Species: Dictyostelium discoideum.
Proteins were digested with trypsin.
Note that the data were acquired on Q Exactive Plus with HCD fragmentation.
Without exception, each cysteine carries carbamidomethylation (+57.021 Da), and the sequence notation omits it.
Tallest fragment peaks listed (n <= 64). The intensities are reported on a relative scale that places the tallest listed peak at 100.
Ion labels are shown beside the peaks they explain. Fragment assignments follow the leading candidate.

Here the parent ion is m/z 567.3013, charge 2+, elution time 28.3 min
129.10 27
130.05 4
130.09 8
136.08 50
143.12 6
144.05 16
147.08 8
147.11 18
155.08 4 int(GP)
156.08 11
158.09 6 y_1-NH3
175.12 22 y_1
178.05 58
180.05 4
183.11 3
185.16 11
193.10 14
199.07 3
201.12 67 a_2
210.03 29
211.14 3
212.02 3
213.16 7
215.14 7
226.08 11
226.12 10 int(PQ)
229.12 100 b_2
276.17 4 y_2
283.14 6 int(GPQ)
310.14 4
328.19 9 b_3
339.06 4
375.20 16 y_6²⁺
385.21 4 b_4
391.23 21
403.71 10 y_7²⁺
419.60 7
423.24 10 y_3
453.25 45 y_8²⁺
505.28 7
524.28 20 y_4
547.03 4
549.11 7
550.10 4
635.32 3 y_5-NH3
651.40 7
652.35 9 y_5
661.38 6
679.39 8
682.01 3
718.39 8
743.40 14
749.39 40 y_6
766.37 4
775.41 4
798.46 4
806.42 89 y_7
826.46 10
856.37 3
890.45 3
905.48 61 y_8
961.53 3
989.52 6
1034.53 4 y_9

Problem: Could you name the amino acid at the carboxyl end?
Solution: Arginine, R.

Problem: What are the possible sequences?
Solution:
* VEVGPQTFTR (very high, 99%)

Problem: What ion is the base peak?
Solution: mz=229.12; ion=b_2; description=the first 2 residues (VE), charge 1+

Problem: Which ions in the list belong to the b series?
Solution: b2, b3 and b4.

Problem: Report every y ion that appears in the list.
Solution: y1, y2, y3, y4, y5, y6, y7, y8 and y9.